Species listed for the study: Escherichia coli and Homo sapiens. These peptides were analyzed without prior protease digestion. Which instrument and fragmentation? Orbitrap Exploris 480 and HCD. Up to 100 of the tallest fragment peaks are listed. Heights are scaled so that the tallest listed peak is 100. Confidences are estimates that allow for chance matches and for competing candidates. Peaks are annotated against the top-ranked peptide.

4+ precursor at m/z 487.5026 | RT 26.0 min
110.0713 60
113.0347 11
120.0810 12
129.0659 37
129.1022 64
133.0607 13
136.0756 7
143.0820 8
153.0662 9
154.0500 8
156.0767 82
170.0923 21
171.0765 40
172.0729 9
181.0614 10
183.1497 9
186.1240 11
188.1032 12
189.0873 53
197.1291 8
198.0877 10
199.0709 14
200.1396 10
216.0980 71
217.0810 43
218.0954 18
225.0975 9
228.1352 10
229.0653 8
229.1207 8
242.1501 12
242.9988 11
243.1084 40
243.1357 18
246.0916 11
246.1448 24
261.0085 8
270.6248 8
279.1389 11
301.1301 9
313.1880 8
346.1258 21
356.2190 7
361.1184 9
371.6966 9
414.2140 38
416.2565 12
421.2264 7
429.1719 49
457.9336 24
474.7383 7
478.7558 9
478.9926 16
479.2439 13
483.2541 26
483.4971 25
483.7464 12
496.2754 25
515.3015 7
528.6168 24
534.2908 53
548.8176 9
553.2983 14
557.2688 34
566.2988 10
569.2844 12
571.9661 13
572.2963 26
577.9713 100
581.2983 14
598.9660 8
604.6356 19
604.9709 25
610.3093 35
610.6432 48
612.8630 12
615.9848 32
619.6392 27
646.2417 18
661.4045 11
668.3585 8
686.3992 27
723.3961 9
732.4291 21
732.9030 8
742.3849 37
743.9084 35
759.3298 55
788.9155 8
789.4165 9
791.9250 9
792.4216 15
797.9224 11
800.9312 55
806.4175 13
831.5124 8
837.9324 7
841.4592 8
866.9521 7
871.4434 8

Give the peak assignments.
{"y1": 156.0767, "y2": 243.1084, "y4": 429.1719, "y5": 557.2688, "y5++": 279.1389, "y7": 742.3849, "y7++": 371.6966, "y8": 841.4592, "y8++": 421.2264, "y10++": 548.8176, "y11++": 612.8630, "y12++": 686.3992, "y12+++": 457.9336, "y13++": 743.9084, "y13+++": 496.2754, "y14++": 800.9312, "y14+++": 534.2908, "y15+++": 577.9713, "y16+++": 615.9848, "b2": 216.0980, "y2-H2O": 225.0975, "y5-NH3++": 270.6248, "y14-H2O++": 791.9250, "y14-NH3++": 792.4216, "b2-H2O": 198.0877, "b2-NH3": 199.0709, "a2": 188.1032, "int(GK)": 186.1240, "int(ES-CO)": 189.0873, "int(ES)": 217.0810, "int(NM-CO)": 218.0954, "int(NM)": 246.0916, "int(MND)": 361.1184, "imm. H": 110.0713, "imm. F": 120.0810}

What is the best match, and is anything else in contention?
TNMNDFKRVVGKKGESH
Confidence: high

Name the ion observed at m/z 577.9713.
For m/z 577.9713, the assignment is y15+++: the last 15 residues (MNDFKRVVGKKGESH), charge 3+.

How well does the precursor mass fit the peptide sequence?
Error in ppm: +1.1 (calculated m/z 487.5021).

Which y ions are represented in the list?
y1, y2, y4, y5, y7, y8, y10, y11, y12, y13, y14, y15 and y16.